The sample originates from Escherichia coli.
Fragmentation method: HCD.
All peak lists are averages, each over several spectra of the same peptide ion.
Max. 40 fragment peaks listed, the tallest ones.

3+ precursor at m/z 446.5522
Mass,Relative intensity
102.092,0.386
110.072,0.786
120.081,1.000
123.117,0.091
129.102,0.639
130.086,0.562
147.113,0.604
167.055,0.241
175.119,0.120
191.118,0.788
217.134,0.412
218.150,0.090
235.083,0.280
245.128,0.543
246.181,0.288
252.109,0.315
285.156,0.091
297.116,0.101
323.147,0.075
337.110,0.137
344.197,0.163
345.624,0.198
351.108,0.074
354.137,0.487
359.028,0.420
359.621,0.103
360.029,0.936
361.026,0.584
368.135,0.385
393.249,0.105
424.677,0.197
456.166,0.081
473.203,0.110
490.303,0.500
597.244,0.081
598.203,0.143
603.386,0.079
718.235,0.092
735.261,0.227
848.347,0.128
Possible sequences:
1. NHAC(cam)DHLPFVK | 0.99
Mods: carbamidomethylation on C4
Monoisotopic mass: 1336.6346 Da
Share of listed intensity explained: 61%
From protein: HTH-type transcriptional regulator MetR (metR, P0A9F9)
Location: 287-297
Species: Escherichia coli
Matched peaks: immonium H (110.072); immonium F (120.081); y1-H2O (129.102); y1-NH3 (130.086); y1 (147.113); int PF-CO (217.134); b2-NH3 (235.083); int PF (245.128); y2 (246.181); b2 (252.109); b3 (323.147); int PFV (344.197); b6-NH3++ (359.621); b6++ (368.135); y3 (393.249); b7++ (424.677); b8++ (473.203); y4 (490.303); b5 (598.203); y5 (603.386); b6-NH3 (718.235); b6 (735.261); b7 (848.347)